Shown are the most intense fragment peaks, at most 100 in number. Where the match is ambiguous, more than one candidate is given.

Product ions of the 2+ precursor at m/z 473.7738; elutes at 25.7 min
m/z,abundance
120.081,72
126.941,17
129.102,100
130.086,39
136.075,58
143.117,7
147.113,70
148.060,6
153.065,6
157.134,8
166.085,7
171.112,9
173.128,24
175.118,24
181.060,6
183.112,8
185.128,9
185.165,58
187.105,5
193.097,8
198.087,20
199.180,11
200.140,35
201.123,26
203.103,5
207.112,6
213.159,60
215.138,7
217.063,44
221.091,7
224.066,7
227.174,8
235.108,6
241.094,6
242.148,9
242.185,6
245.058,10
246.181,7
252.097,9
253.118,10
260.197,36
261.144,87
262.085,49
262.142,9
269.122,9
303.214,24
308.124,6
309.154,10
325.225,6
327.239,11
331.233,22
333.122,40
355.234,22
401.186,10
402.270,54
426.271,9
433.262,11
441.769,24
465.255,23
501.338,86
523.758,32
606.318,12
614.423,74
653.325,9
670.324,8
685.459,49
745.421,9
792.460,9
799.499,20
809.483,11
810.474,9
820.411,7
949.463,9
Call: M(+15.99)NALVAAIK, probability 99%
Error: +1.4 ppm | Explained intensity: 45% | Bonds covered: 8 of 8 | From protein: Transient receptor potential cation channel subfamily V member 5 (Trpv5, A0A2B4SST2) | Order not shown by the fragments: none
Marked peaks: 129.102: y1-H2O | 130.086: y1-NH3 | 147.113: y1 | 198.087: b2-CH4SO | 242.148: int VAA | 242.185: y2-H2O | 245.058: b2-NH3 | 260.197: y2 | 262.085: b2 | 269.122: b3-CH4SO | 331.233: y3 | 333.122: b3 | 355.234: int ALVA | 402.270: y4 | 465.255: precursor-NH3(2+) | 501.338: y5 | 614.423: y6 | 670.324: b7-NH3 | 685.459: y7 | 799.499: y8

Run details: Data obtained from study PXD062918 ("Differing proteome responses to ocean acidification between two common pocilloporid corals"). organism=Stylophora pistillata. Experimental condition: material: whole body tissue; treatment: seawater pCO2 ~940 ppm; time: 62 days; medium: seawater at 28 C; method: Q Exactive HF, label-free. Protein cleavage by trypsin. Tandem mass spectra were obtained by HCD.